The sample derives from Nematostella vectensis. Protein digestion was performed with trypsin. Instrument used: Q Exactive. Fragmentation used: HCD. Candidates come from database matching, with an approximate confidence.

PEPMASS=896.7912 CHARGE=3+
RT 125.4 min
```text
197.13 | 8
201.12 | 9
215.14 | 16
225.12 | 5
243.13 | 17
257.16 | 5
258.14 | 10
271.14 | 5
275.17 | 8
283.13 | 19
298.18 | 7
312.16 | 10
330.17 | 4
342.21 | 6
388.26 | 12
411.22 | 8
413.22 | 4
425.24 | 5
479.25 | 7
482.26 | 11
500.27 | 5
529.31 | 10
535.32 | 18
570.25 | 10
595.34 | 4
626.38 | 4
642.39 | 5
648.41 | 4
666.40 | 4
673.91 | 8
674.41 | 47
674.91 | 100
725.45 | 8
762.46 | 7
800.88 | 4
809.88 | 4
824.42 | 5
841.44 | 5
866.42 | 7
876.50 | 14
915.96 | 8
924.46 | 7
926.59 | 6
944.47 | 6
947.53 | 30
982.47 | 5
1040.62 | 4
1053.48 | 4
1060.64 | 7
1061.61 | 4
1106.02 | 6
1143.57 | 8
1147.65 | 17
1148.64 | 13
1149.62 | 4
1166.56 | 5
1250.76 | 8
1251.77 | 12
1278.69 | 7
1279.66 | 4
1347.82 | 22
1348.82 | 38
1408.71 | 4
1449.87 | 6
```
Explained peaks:
275.17 y2 +QK
388.26 y3 +L
535.32 y4 +F
648.41 y5 +L
762.46 y6 +N
876.50 y7 +N
947.53 y8 +A
1147.65 y10 +SI
1278.69 y11 +M
924.46 y17^2
243.13 b2 +EL
330.17 b3 +S
500.27 b5 +VA
841.44 b8 +LNN
257.16 y2-H2O
258.14 y2-NH3
915.96 y17-NH3^2
225.12 b2-H2O
312.16 b3-H2O
411.22 b4-H2O
482.26 b5-H2O
595.34 b6-H2O
824.42 b8-NH3
215.14 a2
413.22 int. ALNN
570.25 int. PGATNE
Shortlist:
1. ELSVALNNPGATNEMSIANNLFLQK (99%)
Backbone bonds with an ion: 13 of 24
Source protein: Serpin domain-containing protein (NEMVEDRAFT_v1g122048, A7SKW7)
Protein positions: 65-89
Order taken from the database: E1-L2, V4-A5, L6-N8, P9-E14, S16-I17, Q24-K25